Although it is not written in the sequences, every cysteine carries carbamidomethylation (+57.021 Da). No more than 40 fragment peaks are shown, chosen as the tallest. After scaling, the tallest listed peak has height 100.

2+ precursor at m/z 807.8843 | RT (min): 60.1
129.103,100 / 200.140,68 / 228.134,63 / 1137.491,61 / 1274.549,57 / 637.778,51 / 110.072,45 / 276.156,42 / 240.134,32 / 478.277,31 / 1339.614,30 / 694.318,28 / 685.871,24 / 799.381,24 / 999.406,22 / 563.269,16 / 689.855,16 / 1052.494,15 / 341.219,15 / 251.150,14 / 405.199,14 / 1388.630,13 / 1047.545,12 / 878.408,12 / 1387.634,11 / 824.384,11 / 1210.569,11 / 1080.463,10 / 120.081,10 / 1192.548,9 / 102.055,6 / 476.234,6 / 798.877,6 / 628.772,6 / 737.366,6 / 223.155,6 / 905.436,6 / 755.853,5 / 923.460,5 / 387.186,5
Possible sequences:
1) NIIHGSDSVESAEKE [99%]
Elemental formula: C66H107N19O28; Theoretical neutral mass: 1613.7533 Da; Taxon: Homo sapiens
Fragment matches: y2 276.16; y3 405.20; y4 476.23; y5 563.27; y8 878.41; y10 1080.46; y11 1137.49; y12 1274.55; y12++ 637.78; y13 1387.63; y13++ 694.32; b2 228.13; b3 341.22; b4 478.28; b7 737.37; b8 824.38; b9 923.46; b10 1052.49; b12 1210.57; b13 1339.61; y3-H2O 387.19; y12-H2O++ 628.77; b12-H2O 1192.55; a2 200.14; prec-H2O++ 798.88; IH-CO internal 223.16; IH internal 251.15; immonium E 102.06; immonium H 110.07; y13 iso1 1388.63

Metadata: The sample is from Homo sapiens. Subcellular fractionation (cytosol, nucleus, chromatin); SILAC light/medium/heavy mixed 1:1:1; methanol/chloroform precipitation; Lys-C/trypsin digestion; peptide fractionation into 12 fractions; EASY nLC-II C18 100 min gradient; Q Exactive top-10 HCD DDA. Sample details: material: cultured cells; method: SILAC triplex (light, medium, heavy), Q Exactive HCD DDA; mixed cell types: embryonic stem cells, embryonic stem cell-derived MSC, bone marrow-derived MSC; extract: chromatin-bound protein fraction; fraction: 2. Peptides were fragmented with HCD.